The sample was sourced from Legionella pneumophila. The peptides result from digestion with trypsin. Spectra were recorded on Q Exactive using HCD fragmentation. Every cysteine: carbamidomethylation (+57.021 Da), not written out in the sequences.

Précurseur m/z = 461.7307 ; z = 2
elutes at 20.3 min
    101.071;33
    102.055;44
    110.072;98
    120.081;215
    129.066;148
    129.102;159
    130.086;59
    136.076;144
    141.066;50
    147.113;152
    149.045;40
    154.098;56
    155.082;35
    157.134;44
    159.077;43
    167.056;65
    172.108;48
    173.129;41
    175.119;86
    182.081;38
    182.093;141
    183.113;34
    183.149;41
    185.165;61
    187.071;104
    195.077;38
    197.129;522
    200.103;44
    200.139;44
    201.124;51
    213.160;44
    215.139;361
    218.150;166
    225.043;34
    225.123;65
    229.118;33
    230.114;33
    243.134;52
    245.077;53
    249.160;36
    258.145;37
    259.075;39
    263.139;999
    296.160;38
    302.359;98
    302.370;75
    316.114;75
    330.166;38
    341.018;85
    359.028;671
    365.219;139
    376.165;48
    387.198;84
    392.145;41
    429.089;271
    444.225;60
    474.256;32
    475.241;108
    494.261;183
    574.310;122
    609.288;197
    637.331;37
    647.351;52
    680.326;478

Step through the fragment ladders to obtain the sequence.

The neutral mass is 921.447 Da for the 2+ precursor at m/z 461.7307.

Start at 19.018 (water plus a proton) and follow the y series from the C-terminus:
y1 147.113: +128.095 = K
y2 218.150: +71.037 = A
y3 365.219: +147.069 = F
y4 494.261: +129.042 = E
y5 609.288: +115.027 = D
y6 680.326: +71.038 = A
Between the last y ion and the whole peptide (MH+): 242.13 = a gap, perhaps E + L/I, or K + N

What the steps support is <gap 242.13>ADEFAK; they leave the rest open.

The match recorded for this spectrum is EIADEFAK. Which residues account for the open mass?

242.13 Da is EI, whose residues add up to 242.127.
Peptide mass: 921.444 Da (calculated).

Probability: 0.99
Peak assignments: 102.06 [a1] | 120.08 [imm(F)] | 129.10 [y1-H2O] | 130.09 [y1-NH3] | 147.11 [y1] | 200.14 [y2-H2O] | 201.12 [y2-NH3] | 215.14 [a2] | 218.15 [y2] | 225.12 [b2-H2O] | 243.13 [b2] | 296.16 [b3-H2O] | 316.11 [internal-ADE] | 365.22 [y3] | 392.15 [internal-DEF] | 494.26 [y4] | 609.29 [y5] | 680.33 [y6]